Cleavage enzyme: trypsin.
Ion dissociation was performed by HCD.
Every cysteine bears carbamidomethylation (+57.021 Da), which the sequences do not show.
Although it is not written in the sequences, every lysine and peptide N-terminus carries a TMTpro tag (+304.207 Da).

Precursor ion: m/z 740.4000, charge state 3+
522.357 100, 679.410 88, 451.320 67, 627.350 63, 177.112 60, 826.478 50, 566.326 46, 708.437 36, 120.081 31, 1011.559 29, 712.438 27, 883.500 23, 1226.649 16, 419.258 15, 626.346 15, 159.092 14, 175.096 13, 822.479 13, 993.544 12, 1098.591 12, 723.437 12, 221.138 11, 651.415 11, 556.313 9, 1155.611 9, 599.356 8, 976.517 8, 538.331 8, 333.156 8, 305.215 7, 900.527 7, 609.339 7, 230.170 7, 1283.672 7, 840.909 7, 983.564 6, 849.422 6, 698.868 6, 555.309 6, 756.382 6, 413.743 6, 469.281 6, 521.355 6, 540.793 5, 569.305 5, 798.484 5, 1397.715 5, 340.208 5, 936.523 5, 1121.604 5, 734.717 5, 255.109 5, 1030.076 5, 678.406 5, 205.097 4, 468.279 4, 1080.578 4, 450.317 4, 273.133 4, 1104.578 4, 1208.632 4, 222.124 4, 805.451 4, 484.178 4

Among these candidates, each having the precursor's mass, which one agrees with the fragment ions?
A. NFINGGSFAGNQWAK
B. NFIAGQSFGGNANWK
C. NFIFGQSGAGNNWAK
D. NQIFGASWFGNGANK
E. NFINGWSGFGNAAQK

NFIFGQSGAGNNWAK, listed as C. Matching b and y ions: 6 for A, 10 for B, 19 for C, 4 for D and 4 for E.

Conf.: 0.99
Peak assignments: 120.08 [imm. F], 159.09 [imm. W], 205.10 [int. FG], 305.22 [intact tag], 333.16 [int. FGQ], 419.26 [b(1)], 451.32 [y(1)], 522.36 [y(2)], 538.33 [a(2)], 566.33 [b(2)], 651.42 [a(3)], 679.41 [b(3)], 708.44 [y(3)], 798.48 [a(4)], 805.45 [y(4)-NH3], 822.48 [y(4)], 826.48 [b(4)], 883.50 [b(5)], 936.52 [y(5)], 976.52 [y(6)-NH3], 983.56 [a(6)], 993.54 [y(6)], 1011.56 [b(6)], 1080.58 [b(7)-H2O], 1098.59 [b(7)], 1104.58 [y(8)-NH3], 1121.60 [y(8)], 1155.61 [b(8)], 1208.63 [y(9)], 1226.65 [b(9)], 1283.67 [b(10)], 1397.72 [b(11)]